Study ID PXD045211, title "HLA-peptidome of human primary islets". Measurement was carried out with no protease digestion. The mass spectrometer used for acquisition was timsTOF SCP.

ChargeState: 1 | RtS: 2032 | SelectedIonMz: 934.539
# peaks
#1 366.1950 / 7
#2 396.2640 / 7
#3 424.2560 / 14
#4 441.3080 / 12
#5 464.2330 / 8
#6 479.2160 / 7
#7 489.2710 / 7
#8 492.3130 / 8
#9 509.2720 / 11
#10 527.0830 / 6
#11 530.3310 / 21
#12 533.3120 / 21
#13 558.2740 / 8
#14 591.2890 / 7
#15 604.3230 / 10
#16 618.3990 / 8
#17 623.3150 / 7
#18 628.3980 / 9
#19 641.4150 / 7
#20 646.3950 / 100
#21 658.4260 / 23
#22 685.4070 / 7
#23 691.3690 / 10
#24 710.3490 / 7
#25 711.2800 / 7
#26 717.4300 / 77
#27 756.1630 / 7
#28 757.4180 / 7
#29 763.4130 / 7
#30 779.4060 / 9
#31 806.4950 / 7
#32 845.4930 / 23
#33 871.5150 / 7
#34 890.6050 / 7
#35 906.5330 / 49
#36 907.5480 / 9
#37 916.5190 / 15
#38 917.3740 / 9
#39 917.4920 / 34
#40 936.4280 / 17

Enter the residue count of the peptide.
8 residues in total.

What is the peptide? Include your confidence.
#1 FEKKLAQA | 0.99

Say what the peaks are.
646.40: b5
717.43: b6
845.49: b7
658.43: y6
530.33: y5
533.31: b4
916.52: parent-H2O
618.40: a5

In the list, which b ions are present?
b4, b5, b6 and b7.

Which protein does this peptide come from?
Ankyrin repeat and LEM domain-containing protein 2 (ANKLE2, Q86XL3), residues 102 to 109.

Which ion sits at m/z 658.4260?
Ion y6 is the peak at m/z 658.4260: the last 6 residues (KKLAQA), charge 1+.

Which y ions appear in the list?
y5 and y6.